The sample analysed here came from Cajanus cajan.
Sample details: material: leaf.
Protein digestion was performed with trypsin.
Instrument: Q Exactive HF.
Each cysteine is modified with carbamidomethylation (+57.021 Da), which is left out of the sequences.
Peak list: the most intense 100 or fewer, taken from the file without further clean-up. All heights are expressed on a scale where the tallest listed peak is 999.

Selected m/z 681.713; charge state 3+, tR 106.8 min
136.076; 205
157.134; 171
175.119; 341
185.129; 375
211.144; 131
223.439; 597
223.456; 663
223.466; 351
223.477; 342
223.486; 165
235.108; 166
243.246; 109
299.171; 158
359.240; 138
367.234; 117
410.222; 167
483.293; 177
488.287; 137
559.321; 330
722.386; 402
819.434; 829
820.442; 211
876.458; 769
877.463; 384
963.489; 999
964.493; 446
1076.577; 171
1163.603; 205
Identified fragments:
175.12	y1 +R
359.24	y3 +AL
488.29	y4 +E
559.32	y5 +A
722.39	y6 +Y
819.43	y7 +P
410.22	y7²⁺
876.46	y8 +G
963.49	y9 +S
1076.58	y10 +L
1163.60	y11 +S
185.13	b2 +AL
483.29	b5 +LNA
157.13	a2
235.11	internal YA
299.17	internal LNA
136.08	immonium Y
820.44	y7 iso1
877.46	y8 iso1
964.49	y9 iso1
Candidate: ALLNAIGNLSLSGPYAEALR
Certainty: firm, 99%
Runners-up: none in contention
Monoisotopic mass: 2042.1160 Da | Share of listed intensity explained: 73% | Protein: Alpha-1,4 glucan phosphorylase (KK1_020666, A0A151UAS4) | Location: 151-170 | Neutral mass: 2042.117 Da